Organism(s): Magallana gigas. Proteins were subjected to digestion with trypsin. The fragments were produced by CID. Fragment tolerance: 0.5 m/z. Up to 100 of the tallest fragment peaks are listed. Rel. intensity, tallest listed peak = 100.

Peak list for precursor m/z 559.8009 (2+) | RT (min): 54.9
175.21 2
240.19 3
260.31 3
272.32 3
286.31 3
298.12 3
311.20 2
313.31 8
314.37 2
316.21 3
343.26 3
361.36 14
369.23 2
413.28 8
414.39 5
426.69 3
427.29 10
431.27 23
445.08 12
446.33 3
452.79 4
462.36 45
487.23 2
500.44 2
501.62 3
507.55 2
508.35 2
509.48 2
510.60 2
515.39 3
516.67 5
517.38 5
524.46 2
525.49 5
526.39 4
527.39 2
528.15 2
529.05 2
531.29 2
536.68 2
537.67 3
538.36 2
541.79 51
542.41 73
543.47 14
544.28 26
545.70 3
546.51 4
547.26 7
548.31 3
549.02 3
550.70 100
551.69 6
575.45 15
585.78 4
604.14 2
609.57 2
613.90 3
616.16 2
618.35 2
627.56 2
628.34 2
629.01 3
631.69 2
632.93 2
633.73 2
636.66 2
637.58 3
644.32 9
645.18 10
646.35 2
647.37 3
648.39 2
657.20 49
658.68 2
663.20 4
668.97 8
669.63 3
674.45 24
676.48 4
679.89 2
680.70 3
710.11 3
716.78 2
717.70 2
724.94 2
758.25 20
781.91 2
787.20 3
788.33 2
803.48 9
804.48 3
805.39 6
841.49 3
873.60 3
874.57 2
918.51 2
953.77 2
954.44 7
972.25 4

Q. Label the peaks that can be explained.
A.
mz,ion
260.31,y(2) +LK
361.36,y(3) +T
462.36,y(4) +T
575.45,y(5) +L
674.45,y(6) +V
803.48,y(7) +E
316.21,b(3) +(ac)-GDT
445.08,b(4) +E
544.28,b(5) +V
657.20,b(6) +L
758.25,b(7) +T
343.26,y(3)-18
298.12,b(3)-18
427.29,b(4)-18
841.49,b(8)-18
954.44,b(9)-18
550.70,p-18^2
804.48,y(7) iso1

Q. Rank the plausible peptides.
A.
1. (ac)-GDTEVLTTLK (0.99)

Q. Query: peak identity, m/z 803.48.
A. Ion: y(7). m/z: 803.48. Corresponds to the last 7 residues (EVLTTLK), charge 1+.